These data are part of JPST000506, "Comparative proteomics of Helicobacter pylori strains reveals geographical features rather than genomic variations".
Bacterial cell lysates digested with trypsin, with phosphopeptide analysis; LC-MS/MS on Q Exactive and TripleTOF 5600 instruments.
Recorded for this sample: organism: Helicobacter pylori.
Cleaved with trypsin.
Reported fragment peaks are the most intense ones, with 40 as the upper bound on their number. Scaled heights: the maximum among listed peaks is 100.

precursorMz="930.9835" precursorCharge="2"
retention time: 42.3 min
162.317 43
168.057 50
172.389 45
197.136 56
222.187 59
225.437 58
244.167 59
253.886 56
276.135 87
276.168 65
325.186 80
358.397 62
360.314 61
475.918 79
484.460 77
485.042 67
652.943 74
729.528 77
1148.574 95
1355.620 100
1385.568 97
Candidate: FQPLNIFIQGNSPETR (60%)
Measured neutral mass: 1859.952 Da
Annotated peaks: b2 = 276.14 | y2 = 276.17 | y10 = 1148.57